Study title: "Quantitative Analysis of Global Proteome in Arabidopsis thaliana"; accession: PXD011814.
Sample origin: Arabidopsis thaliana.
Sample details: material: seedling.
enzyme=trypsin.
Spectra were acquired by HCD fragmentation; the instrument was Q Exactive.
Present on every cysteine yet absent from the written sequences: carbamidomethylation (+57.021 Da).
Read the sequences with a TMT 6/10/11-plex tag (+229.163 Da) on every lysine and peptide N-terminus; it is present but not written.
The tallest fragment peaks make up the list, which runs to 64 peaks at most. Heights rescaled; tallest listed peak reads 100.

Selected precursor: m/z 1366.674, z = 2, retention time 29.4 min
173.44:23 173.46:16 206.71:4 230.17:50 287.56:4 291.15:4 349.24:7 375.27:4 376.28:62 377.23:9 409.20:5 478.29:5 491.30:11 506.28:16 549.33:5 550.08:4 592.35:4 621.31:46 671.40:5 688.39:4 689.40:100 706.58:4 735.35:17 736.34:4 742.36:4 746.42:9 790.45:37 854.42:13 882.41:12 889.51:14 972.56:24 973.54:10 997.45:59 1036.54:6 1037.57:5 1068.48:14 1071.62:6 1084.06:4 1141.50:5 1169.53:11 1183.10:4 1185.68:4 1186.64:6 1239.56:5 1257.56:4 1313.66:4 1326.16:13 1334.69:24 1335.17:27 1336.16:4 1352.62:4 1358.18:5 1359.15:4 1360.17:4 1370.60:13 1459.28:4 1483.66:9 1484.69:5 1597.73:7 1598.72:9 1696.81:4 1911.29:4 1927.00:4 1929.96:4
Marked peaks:
* 376.28 = y1 +K
* 491.30 = y2 +D
* 592.35 = y3 +T
* 689.40 = y4 +P
* 790.45 = y5 +T
* 889.51 = y6 +V
* 1036.54 = y7 +M(+15.99)
* 377.23 = b1 +F
* 506.28 = b2 +E
* 621.31 = b3 +D
* 735.35 = b4 +N
* 882.41 = b5 +F
* 997.45 = b6 +D
* 1068.48 = b7 +A
* 1169.53 = b8 +T
* 1370.60 = b10 +SN
* 1483.66 = b11 +L
* 1597.73 = b12 +N
* 1696.81 = b13 +V
* 671.40 = y4-H2O
* 972.56 = y7-CH4SO
* 1071.62 = y8-CH4SO
* 349.24 = a1
* 478.29 = a2
* 854.42 = a5
* 1358.18 = prec-NH3^2
* 230.17 = whole tag
Candidates:
1) FEDNFDATSNLNVM(+15.99)VTPTDK - 0.99
PTMs: oxidation on M14 | Formula: C113[13C]8H188N26[15N]2O41S | Calculated monoisotopic mass: 2731.3417 Da | Intensity explained: 69% | Bond coverage: 18 of 19 | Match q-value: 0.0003 | From protein: Oxygen-evolving enhancer protein 2-1, chloroplastic (PSBP1, Q42029) | Measured neutral mass: 2731.333 Da | Residues the ladder does not order: S9-N10